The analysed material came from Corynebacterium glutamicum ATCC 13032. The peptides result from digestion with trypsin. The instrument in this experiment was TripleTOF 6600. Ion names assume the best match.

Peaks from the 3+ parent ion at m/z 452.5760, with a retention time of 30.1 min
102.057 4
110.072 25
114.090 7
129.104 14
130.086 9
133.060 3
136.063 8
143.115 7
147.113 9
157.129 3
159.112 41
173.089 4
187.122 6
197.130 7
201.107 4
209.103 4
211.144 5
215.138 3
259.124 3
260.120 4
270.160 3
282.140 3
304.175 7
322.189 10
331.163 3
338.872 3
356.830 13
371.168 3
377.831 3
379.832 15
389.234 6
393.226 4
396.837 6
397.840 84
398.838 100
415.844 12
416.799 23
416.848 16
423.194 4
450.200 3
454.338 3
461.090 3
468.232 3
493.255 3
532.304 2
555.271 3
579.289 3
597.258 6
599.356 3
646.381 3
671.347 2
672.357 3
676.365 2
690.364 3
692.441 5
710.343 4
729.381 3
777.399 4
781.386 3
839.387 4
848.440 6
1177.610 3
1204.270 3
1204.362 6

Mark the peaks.
y1: 147.113
y3: 389.234
y6: 690.364
y7: 777.399
y8: 848.440
y9²⁺: 493.255
y1-H2O: 129.104
y1-NH3: 130.086
y2-NH3: 259.124
y6-H2O: 672.357
a2: 159.112
H immonium: 110.072

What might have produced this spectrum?
SVALHASTAELEK
Probability: 99%
Lower-ranked matches: none

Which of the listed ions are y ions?
y1, y3, y6, y7, y8 and y9.

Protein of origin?
Transcriptional regulators (Cgl2527, Q8NMP1), residues 130 to 142.

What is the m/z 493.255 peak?
The identity of the m/z 493.255 peak is y9²⁺: the last 9 residues (HASTAELEK), charge 2+.

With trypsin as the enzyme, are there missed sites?
The peptide contains none.